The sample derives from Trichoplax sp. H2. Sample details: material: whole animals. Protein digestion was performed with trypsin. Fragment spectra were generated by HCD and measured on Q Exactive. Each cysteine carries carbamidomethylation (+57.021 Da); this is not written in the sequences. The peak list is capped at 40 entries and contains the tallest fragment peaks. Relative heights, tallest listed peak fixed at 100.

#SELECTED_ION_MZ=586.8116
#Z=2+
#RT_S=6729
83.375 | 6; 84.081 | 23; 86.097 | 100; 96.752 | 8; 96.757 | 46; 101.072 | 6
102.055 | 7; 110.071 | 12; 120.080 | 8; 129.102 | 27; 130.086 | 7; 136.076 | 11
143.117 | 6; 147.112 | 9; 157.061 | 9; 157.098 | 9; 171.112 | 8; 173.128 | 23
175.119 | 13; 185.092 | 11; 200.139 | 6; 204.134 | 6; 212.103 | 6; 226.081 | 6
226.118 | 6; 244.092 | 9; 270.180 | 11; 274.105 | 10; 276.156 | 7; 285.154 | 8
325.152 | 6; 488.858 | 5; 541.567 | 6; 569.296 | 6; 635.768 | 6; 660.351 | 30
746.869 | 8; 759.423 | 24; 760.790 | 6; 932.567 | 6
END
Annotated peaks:
147.11 y(1) +K
276.16 y(2) +E
660.35 y(6)
759.42 y(7) +V
171.11 b(2) +IG
285.15 b(3) +N
129.10 y(1)-H2O
130.09 y(1)-NH3
143.12 a(2)
84.08 Imm-K-NH3
86.10 Imm-L/I
102.06 Imm-E
Candidates:
- IGNEVAAIEEK (99%)
Monoisotopic mass: 1171.6085 Da
Precursor error: +0.2 ppm
Explained intensity: 49%
Backbone bonds with an ion: 6 of 10
Source protein: SH3 domain-containing protein (TRIADDRAFT_59818, B3S6I6)
Measured neutral mass: 1171.609 Da